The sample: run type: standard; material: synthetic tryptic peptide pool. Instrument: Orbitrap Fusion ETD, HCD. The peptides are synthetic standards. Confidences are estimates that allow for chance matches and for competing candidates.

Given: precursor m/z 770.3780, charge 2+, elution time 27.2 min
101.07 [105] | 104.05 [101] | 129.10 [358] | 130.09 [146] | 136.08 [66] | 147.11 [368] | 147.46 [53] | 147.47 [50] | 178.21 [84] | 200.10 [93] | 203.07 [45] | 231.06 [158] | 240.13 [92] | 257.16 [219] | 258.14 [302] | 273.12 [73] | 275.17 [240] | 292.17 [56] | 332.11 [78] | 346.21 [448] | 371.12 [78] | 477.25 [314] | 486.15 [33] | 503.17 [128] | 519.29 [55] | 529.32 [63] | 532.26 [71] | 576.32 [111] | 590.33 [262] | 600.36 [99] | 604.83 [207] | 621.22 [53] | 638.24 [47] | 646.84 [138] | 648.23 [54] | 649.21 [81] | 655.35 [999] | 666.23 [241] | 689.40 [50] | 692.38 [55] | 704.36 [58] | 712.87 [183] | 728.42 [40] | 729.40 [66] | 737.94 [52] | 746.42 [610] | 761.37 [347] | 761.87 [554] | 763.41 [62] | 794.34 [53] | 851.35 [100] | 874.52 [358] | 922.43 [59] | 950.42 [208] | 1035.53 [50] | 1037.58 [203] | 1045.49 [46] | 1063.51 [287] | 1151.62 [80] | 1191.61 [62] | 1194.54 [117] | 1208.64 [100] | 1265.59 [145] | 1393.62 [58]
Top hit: DDTGNYKGVLMAQK (99%)
Modifications: none
Elemental formula: C65H106N18O23S
Calculated monoisotopic mass: 1538.7399 Da
Backbone bonds with an ion: 13 of 13
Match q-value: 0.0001
Neutral mass: 1538.741 Da
Residues the ladder does not order: none
Fragment assignments: 655.35 [y12++] | 746.42 [y7] | 761.87 [precursor-NH3++] | 346.21 [y3] | 147.11 [y1] | 874.52 [y8] | 129.10 [y1-H2O] | 761.37 [precursor-H2O++] | 477.25 [y4] | 258.14 [y2-NH3] | 1063.51 [b10] | 590.33 [y5] | 666.23 [b6] | 275.17 [y2] | 257.16 [y2-H2O] | 950.42 [b9] | 604.83 [y11++] | 1037.58 [y9] | 712.87 [y13++] | 231.06 [b2] | 130.09 [y1-NH3] | 1265.59 [b12] | 646.84 [y12-NH3++] | 503.17 [b5] | 1194.54 [b11] | 576.32 [y10++] | 101.07 [immonium Q] | 104.05 [immonium M] | 1208.64 [y11] | 851.35 [b8] | 200.10 [int AQ] | 649.21 [b6-NH3] | 1151.62 [y10] | 332.11 [b3] | 371.12 [b4-H2O] | 273.12 [int TGN] | 532.26 [b10++] | 729.40 [y7-NH3] | 136.08 [immonium Y] | 1191.61 [y11-NH3] | 922.43 [a9] | 704.36 [y13-NH3++] | 292.17 [int YK] | 519.29 [y9++] | 648.23 [b6-H2O] | 794.34 [b7] | 689.40 [y6] | 638.24 [a6] | 1045.49 [b10-H2O] | 203.07 [a2] | 486.15 [b5-NH3]